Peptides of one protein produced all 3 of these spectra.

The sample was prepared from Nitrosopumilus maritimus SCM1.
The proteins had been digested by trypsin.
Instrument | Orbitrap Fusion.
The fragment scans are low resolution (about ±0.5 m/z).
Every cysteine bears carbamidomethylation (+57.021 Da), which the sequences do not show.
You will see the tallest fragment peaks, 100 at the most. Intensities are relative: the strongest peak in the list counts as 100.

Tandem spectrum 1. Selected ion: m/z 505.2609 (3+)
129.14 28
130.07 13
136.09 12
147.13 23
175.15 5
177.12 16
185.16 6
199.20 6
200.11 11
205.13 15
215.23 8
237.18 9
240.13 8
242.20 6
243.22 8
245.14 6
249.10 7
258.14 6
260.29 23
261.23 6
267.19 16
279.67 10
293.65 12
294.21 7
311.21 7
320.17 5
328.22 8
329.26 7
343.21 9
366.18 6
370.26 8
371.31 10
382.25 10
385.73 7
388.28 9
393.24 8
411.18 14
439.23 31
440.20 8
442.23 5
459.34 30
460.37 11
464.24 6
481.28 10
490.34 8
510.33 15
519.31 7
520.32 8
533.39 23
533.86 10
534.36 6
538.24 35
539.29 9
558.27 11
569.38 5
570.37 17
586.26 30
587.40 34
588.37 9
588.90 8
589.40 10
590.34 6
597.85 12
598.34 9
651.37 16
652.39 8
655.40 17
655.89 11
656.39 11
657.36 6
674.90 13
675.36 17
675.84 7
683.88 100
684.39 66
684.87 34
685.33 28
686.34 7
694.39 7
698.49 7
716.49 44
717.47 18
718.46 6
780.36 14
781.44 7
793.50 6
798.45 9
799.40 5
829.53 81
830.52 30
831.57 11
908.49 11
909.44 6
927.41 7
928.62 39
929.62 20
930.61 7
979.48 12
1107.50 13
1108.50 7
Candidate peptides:
#1 FGDEHVLEQAQIK (99%)
Assigned peaks: 129.14 [y(1)-H2O+]; 147.13 [y(1)+]; 177.12 [a(2)+]; 205.13 [b(2)+]; 242.20 [y(2)-H2O+]; 243.22 [y(2)-NH3+]; 260.29 [y(2)+]; 293.65 [b(5)++]; 320.17 [b(3)+]; 343.21 [b(6)++]; 370.26 [y(3)-H2O+]; 371.31 [y(3)-NH3+]; 388.28 [y(3)+]; 459.34 [y(4)+]; 460.37 [y(4)+ iso1]; 464.24 [b(8)++]; 519.31 [b(9)-H2O++]; 533.39 [y(9)++]; 558.27 [a(5)+]; 569.38 [y(5)-H2O+]; 570.37 [y(5)-NH3+]; 586.26 [b(5)+]; 587.40 [y(5)+]; 588.37 [y(5)+ iso1]; 597.85 [y(10)++]; 655.40 [y(11)++]; 683.88 [y(12)++]; 716.49 [y(6)+]; 717.47 [y(6)+ iso1]; 780.36 [b(7)-H2O+]; 781.44 [b(7)-H2O+ iso1]; 798.45 [b(7)+]; 799.40 [b(7)+ iso1]; 829.53 [y(7)+]; 830.52 [y(7)+ iso1]; 927.41 [b(8)+]; 928.62 [y(8)+]; 929.62 [y(8)+ iso1]

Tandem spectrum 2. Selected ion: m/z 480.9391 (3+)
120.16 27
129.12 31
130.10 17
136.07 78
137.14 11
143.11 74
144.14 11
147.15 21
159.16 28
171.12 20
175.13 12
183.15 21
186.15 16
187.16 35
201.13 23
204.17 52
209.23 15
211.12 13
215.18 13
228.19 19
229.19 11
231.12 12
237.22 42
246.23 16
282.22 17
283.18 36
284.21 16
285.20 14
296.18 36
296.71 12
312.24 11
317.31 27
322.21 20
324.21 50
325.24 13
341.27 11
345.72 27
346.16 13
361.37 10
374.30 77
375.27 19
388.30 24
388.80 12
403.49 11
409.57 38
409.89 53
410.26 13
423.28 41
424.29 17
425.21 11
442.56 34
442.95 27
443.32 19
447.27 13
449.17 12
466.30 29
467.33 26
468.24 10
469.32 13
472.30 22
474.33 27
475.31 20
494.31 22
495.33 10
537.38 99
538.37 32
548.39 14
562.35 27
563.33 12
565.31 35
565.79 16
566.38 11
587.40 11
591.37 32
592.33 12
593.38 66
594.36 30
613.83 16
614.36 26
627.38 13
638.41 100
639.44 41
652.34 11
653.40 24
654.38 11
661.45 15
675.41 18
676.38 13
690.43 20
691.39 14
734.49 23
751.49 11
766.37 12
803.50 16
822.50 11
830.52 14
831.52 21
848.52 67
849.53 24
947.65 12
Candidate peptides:
#1 GLWHVPITYGLGK (99%)
Assigned peaks: 129.12 [y(1)-H2O+]; 136.07 [Imm-Y]; 143.11 [a(2)+]; 147.15 [y(1)+]; 159.16 [Imm-W]; 171.12 [b(2)+]; 186.15 [y(2)-H2O+]; 204.17 [y(2)+]; 317.31 [y(3)+]; 345.72 [b(6)++]; 374.30 [y(4)+]; 375.27 [y(4)+ iso1]; 474.33 [y(9)++]; 494.31 [b(4)+]; 537.38 [y(5)+]; 538.37 [y(5)+ iso1]; 593.38 [b(5)+]; 594.36 [b(5)+ iso1]; 638.41 [y(6)+]; 639.44 [y(6)+ iso1]; 690.43 [b(6)+]; 751.49 [y(7)+]; 803.50 [b(7)+]; 848.52 [y(8)+]; 849.53 [y(8)+ iso1]; 947.65 [y(9)+]

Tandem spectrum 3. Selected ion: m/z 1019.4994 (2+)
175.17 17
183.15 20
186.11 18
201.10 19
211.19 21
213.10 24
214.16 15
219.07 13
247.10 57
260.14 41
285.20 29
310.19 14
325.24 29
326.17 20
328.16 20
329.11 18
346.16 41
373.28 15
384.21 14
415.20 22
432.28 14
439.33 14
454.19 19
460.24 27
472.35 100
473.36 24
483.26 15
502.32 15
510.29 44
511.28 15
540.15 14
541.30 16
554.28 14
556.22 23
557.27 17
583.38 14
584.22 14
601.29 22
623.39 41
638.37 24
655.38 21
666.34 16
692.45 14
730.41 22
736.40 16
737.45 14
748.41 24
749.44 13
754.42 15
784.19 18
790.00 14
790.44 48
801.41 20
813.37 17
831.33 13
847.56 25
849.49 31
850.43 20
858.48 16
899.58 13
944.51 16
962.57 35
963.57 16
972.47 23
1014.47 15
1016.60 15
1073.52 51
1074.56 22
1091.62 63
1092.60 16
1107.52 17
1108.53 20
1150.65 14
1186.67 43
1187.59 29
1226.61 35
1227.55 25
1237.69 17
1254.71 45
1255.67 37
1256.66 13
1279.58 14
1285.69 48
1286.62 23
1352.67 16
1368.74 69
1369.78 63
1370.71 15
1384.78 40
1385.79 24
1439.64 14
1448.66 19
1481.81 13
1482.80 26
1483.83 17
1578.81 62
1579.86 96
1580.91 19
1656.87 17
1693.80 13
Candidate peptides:
#1 MDVNPINYELTFEPDLK (99%)
Assigned peaks: 219.07 [a(2)+]; 247.10 [b(2)+]; 260.14 [y(2)+]; 328.16 [b(3)-H2O+]; 346.16 [b(3)+]; 432.28 [a(4)+]; 460.24 [b(4)+]; 472.35 [y(4)+]; 473.36 [y(4)+ iso1]; 557.27 [b(5)+]; 583.38 [y(5)-H2O+]; 601.29 [y(5)+]; 730.41 [y(6)-H2O+]; 748.41 [y(6)+]; 749.44 [y(6)+ iso1]; 790.00 [y(13)++]; 849.49 [y(7)+]; 850.43 [y(7)+ iso1]; 962.57 [y(8)+]; 963.57 [y(8)+ iso1]; 1091.62 [y(9)+]; 1092.60 [y(9)+ iso1]; 1237.69 [y(10)-NH3+]; 1254.71 [y(10)+]; 1255.67 [y(10)+ iso1]; 1368.74 [y(11)+]; 1369.78 [y(11)+ iso1]; 1481.81 [y(12)+]; 1578.81 [y(13)+]

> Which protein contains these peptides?
Aminopeptidase (Nmar_0957, A9A2E2).

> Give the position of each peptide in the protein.
MDVNPINYELTFEPDLK (1-17), GLWHVPITYGLGK (470-482), FGDEHVLEQAQIK (641-653).

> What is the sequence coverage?
Sequence coverage is 5% (43 of 830 residues).